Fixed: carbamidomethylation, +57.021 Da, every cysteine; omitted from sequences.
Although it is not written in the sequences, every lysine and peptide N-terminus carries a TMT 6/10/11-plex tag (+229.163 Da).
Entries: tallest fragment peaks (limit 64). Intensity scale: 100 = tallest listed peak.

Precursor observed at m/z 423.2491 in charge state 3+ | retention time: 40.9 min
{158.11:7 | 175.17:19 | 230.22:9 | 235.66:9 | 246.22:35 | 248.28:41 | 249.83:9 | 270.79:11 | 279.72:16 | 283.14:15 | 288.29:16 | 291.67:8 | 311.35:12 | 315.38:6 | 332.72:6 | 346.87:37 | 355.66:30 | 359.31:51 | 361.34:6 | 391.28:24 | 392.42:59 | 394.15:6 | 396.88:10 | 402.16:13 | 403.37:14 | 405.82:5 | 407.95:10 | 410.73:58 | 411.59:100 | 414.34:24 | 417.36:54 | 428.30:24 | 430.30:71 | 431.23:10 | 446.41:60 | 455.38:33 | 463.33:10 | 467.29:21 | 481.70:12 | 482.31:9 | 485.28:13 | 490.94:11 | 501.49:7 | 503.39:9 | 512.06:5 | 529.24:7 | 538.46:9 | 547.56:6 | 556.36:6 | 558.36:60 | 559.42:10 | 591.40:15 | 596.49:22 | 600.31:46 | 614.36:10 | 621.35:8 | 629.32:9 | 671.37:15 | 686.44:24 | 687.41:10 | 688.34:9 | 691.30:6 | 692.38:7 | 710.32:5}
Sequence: TPGPGAQAALR - confident
Elemental formula: C52[13C]4H95N16[15N]O16; Precursor error: +0.6 ppm; Matched intensity: 58%; Bonds covered: 9 of 10; Protein: Small subunit ribosomal protein S14e (PAPYR_1246, A0ABQ9YMN4); Position in protein: 116-126; Species: Paratrimastix pyriformis; Precursor neutral mass: 1266.725 Da; Stretches of unproven order: T1-P2
Assignments: 158.11: y1-NH3, 175.17: y1, 279.72: y5^2, 288.29: y2, 311.35: b5-H2O^2, 315.38: y6^2, 346.87: b6-H2O^2, 355.66: b6^2, 359.31: y3, 392.42: y8^2, 410.73: b7-H2O^2, 417.36: precursor-H2O^3, 428.30: b2, 430.30: y4, 431.23: y4 isotope, 446.41: b8-H2O^2, 455.38: b8^2, 467.29: b3-H2O, 485.28: b3, 490.94: b9^2, 538.46: b10-H2O^2, 547.56: b10^2, 558.36: y5, 559.42: y5 isotope, 621.35: b5-H2O, 629.32: y6, 686.44: y7, 687.41: y7 isotope, 692.38: b6-H2O, 710.32: b6

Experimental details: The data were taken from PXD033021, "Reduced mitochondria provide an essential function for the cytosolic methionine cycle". The sample originates from Paratrimastix pyriformis. The sample: material: cells; tmt channels: differential centrifugation subcellular fractions (LOPIT). Protease used: trypsin. MS instrument: Orbitrap Fusion | fragmentation: CID. Fragment m/z values are accurate only to about 0.5.